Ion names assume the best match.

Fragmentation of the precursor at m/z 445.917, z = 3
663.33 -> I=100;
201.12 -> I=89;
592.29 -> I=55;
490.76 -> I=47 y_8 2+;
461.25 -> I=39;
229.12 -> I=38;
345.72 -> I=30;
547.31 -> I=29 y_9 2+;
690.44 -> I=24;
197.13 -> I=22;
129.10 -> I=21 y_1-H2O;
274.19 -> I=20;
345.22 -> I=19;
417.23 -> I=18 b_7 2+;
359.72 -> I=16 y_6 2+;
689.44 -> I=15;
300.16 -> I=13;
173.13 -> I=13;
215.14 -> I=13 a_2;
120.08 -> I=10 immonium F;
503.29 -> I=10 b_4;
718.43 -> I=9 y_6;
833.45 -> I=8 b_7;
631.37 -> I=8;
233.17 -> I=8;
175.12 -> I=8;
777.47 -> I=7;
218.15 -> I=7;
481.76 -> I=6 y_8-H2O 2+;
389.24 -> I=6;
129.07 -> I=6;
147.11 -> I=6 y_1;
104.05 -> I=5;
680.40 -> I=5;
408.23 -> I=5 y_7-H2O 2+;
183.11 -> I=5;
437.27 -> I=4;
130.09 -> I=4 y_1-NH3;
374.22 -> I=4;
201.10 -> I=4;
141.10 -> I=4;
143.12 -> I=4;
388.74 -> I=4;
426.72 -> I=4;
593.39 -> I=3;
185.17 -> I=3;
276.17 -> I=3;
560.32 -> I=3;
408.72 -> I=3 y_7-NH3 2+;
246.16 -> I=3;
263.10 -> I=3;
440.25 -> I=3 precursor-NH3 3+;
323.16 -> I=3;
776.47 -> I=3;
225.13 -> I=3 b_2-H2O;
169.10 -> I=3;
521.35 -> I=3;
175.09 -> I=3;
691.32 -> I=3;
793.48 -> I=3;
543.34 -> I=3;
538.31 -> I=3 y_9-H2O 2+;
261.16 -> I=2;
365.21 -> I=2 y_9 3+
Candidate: EILFDSKAREK
ID confidence: 99%
Mods: none
Molecular formula: C59H98N16O19
Calculated monoisotopic mass: 1334.7194 Da
Matched intensity: 26%
Cleavages seen: 6 of 10
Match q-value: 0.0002
Protein match: Chaperonin GroEL (groL, A0A4V0YRB5)
Protein positions: 5-15
Neutral mass: 1334.729 Da

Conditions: Recorded for this sample: material: cells; genotype: wild type; treatment: electron donor: ethanol; dose: 20 mM; medium: sulfate basal medium with cobalt and vitamin B12; time: mid-exponential phase. The protease here was trypsin. MS2 spectra: HCD, acquired on Orbitrap Exploris 480.